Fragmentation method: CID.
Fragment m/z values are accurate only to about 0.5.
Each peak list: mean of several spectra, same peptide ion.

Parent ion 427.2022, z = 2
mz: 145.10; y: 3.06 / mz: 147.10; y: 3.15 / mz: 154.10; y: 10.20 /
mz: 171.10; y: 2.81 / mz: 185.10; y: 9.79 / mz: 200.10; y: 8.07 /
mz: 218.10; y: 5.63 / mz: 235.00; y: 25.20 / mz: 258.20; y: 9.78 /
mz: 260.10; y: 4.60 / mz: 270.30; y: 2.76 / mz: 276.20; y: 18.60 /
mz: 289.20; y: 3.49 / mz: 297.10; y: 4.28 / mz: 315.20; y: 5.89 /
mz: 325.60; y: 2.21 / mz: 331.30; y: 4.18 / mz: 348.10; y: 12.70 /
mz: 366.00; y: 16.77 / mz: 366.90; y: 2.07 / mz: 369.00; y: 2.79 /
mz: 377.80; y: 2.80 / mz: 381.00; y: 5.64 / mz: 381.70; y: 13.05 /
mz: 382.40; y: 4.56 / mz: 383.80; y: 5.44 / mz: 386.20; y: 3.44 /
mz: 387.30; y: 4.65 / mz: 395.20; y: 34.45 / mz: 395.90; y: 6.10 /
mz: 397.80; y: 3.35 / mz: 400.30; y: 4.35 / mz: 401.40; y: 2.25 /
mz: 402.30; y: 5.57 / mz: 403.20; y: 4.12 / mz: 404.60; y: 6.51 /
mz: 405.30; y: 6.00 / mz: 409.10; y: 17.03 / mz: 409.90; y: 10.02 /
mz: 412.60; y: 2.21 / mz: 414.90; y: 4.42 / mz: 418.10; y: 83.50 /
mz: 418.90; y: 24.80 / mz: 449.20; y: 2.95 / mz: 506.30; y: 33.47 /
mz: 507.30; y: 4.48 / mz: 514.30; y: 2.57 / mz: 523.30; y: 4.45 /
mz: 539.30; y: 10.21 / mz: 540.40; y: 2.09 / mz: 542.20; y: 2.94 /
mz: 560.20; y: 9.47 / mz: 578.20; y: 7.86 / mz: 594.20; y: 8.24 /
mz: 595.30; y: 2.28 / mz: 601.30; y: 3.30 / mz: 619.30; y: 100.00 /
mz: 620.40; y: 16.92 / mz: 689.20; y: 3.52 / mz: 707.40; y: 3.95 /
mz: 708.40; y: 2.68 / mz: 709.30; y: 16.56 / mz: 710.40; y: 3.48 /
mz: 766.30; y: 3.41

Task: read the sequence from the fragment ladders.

Precursor m/z 427.2022, charge 2+, neutral mass 852.390 Da.

y ladder (C-terminus first), start = water + proton (19.018):
y1 147.10: +128.08 = K/Q
y2 276.20: +129.10 = E
y3 405.30: +129.10 = E
y4 506.30: +101.00 = T
y5 619.30: +113.00 = L/I
y6 766.30: +147.00 = perhaps F, or M(+15.99)
Last y -> MH+ (whole peptide): 87.10 = S

b fragments, read from the N-terminus, starting with one proton (1.007):
b? 235.00: +233.99 = a stretch of undetermined residues
b? 348.10: +113.10 = L/I
b? 449.20: +101.10 = T
b? 578.20: +129.00 = E
b? 707.40: +129.20 = E
Gap from the last b ion to MH+ - H2O: 127.99 = K/Q

From these steps alone: S<147.00>LTEE(K/Q). Leu and Ile weigh the same, so both are written L.

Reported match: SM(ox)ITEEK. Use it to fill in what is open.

147.00: M(ox), 147.035 by calculation
Calculated mass 852.390 Da; observed 852.390 Da.

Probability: 99%
Ions assigned:
  147.10 y(1)
  235.00 b(2)
  258.20 y(2)-18
  276.20 y(2)
  348.10 b(3)
  405.30 y(3)
  418.10 precursor-18^2+
  449.20 b(4)
  506.30 y(4)
  507.30 y(4) isotope
  560.20 b(5)-18
  578.20 b(5)
  601.30 y(5)-18
  619.30 y(5)
  620.40 y(5) isotope
  689.20 b(6)-18
  707.40 b(6)
  766.30 y(6)